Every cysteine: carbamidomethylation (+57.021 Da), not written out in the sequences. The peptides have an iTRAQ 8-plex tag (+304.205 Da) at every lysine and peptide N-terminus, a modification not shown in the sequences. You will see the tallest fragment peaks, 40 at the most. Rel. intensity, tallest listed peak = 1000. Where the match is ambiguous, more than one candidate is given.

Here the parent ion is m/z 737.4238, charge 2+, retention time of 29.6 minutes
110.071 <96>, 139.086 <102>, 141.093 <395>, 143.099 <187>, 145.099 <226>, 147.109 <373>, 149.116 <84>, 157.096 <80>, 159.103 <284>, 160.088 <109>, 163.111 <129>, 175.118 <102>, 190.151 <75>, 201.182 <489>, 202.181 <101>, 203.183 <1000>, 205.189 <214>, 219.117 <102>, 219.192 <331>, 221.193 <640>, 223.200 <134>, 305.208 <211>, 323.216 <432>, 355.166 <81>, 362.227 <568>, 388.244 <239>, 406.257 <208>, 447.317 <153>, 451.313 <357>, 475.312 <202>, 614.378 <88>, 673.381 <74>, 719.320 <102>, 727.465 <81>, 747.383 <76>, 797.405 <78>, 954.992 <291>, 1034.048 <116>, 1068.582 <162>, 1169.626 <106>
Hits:
#1 TPEDIYK 90%
Modifications: only the fixed ones
Theoretical neutral mass: 1472.8336 Da
Backbone bonds with an ion: 4 of 6
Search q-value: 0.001
Source protein: 26S proteasome non-ATPase regulatory subunit 2 (C7M84_001761, A0A3R7N7T1)
Protein positions: 329-335
Explained peaks: 406.26 (b1) | 451.31 (y1) | 475.31 (a2) | 614.38 (y2) | 727.47 (y3) | 747.38 (b4) | 1068.58 (y6)

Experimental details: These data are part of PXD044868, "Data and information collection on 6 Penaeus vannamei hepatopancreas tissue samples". The sample derives from Penaeus vannamei. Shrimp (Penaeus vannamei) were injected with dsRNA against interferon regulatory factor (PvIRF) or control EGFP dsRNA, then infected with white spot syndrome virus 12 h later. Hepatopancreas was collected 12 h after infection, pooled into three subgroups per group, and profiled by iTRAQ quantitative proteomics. The sample: material: hepatopancreas; treatment: white spot syndrome virus infection; time: 12 h post infection. Peptides were produced with trypsin as the protease. What were the spectra measured on? Q Exactive HF.